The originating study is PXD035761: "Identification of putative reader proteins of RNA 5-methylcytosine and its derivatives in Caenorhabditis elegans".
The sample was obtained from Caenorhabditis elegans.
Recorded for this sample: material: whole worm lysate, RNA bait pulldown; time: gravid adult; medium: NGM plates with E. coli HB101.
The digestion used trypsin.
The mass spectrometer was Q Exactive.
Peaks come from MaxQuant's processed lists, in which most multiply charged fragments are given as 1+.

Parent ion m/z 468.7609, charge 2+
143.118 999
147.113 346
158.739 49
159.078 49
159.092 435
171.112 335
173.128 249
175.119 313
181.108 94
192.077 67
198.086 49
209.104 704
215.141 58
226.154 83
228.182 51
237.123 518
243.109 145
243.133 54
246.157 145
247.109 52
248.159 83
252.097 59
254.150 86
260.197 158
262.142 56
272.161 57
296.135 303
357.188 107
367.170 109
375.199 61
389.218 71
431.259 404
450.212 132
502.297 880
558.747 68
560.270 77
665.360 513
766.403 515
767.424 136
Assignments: 143.118 = a2, 147.113 = y1, 171.112 = b2, 215.141 = int(LT), 243.109 = int(AGN), 254.150 = b3-H2O, 260.197 = y2, 272.161 = b3, 375.199 = y7-NH3^2, 431.259 = y4, 502.297 = y5, 665.360 = y6, 766.403 = y7
Candidates:
  GLTYAGNLK	high
PTMs: none; Molecular formula: C42H69N11O13; Monoisotopic mass: 935.5076 Da; Mass error: -0.4 ppm; Bond coverage: 6 of 8; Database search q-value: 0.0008; Organism: Caenorhabditis elegans